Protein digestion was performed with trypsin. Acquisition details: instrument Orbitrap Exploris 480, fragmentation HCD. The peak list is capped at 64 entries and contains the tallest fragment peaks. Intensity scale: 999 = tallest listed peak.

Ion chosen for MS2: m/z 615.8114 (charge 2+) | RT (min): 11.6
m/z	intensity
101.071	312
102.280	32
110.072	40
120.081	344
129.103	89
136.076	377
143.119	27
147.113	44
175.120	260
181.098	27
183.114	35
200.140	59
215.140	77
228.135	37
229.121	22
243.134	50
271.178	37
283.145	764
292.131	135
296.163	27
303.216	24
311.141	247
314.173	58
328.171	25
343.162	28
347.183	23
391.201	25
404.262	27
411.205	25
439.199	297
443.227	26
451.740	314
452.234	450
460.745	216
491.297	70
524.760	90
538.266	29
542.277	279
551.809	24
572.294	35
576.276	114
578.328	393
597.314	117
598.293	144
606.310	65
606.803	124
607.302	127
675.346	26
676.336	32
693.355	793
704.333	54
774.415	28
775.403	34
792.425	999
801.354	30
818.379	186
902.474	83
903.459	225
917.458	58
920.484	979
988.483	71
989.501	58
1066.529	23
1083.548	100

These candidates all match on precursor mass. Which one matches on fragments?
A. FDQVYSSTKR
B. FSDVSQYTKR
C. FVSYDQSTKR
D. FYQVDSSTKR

D. Matched b and y ion counts: 7 for A, 5 for B, 6 for C and 15 for D.

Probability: 99%
Interpreted peaks:
m/z 101.071: Q immonium
m/z 120.081: F immonium
m/z 136.076: Y immonium
m/z 175.120: y1+
m/z 200.140: internal QV-CO
m/z 228.135: internal QV
m/z 283.145: a2+
m/z 292.131: internal YQ
m/z 303.216: y2+
m/z 311.141: b2+
m/z 343.162: internal QVD
m/z 347.183: y6++
m/z 391.201: internal YQV
m/z 404.262: y3+
m/z 411.205: a3+
m/z 439.199: b3+
m/z 451.740: y8-H2O++
m/z 452.234: y8-NH3++
m/z 460.745: y8++
m/z 491.297: y4+
m/z 538.266: b4+
m/z 542.277: y9++
m/z 578.328: y5+
m/z 606.803: precursor-H2O++
m/z 607.302: precursor-NH3++
m/z 675.346: y6-H2O+
m/z 676.336: y6-NH3+
m/z 693.355: y6+
m/z 774.415: y7-H2O+
m/z 775.403: y7-NH3+
m/z 792.425: y7+
m/z 902.474: y8-H2O+
m/z 903.459: y8-NH3+
m/z 920.484: y8+
m/z 1066.529: y9-NH3+
m/z 1083.548: y9+